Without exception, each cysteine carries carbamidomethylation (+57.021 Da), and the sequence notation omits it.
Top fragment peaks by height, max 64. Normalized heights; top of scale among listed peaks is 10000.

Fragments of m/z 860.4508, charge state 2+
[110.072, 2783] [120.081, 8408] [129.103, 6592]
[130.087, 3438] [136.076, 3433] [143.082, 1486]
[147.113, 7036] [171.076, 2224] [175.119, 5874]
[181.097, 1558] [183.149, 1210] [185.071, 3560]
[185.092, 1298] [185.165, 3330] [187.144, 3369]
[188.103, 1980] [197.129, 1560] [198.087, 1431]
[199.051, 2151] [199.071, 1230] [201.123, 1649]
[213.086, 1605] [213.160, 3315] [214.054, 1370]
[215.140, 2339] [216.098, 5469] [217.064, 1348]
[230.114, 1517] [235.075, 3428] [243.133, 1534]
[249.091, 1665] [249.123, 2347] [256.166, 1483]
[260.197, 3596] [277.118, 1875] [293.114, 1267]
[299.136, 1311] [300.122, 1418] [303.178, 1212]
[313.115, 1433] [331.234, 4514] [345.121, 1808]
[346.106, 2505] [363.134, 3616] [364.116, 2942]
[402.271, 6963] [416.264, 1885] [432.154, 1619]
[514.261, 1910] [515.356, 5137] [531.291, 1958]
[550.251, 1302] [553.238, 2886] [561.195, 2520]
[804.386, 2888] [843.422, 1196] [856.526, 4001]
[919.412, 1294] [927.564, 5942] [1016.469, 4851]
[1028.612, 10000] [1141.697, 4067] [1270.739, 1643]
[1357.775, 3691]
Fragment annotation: 147.113 is y1, 260.197 is y2, 331.234 is y3, 402.271 is y4, 515.356 is y5, 856.526 is y8, 927.564 is y9, 1028.612 is y10, 1141.697 is y11, 1270.739 is y12, 1357.775 is y13, 216.098 is b2, 363.134 is b3, 129.103 is y1-H2O, 130.087 is y1-NH3, 198.087 is b2-H2O, 199.071 is b2-NH3, 299.136 is b3-CH4SO, 345.121 is b3-H2O, 346.106 is b3-NH3, 432.154 is b4-H2O, 561.195 is b5-H2O, 188.103 is a2, 143.082 is AA internal, 187.144 is LT-CO internal, 197.129 is LT-H2O internal, 215.140 is LT internal, 217.064 is M[Oxidation]S-H2O internal, 235.075 is M[Oxidation]S internal, 243.133 is EL internal, 249.091 is TM[Oxidation] internal, 256.166 is LAA internal, 364.116 is M[Oxidation]SE internal
Call: NTM[Oxidation]SELTANNILAALK
How sure: high, 99%
PTMs: oxidation on M3
Molecular formula: C72H126N20O26S
Cleavages seen: 12 of 15
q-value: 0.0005
Neutral mass: 1718.887 Da
Residues the ladder does not order: N1-T2, N9-I11

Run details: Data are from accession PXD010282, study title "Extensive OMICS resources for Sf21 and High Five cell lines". Organisms in this study: Spodoptera frugiperda and Trichoplusia ni. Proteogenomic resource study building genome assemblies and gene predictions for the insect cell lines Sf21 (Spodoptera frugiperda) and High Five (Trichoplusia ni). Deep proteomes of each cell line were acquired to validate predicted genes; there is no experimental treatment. Sample details: strain: Sf21; material: cells; extract: tryptic peptides, high pH reversed-phase prefractionated; method: MaxQuant Andromeda peak list, HCD FTMS. Proteolysis: trypsin. Fragments with a clear isotope pattern were recalculated as singly charged ions.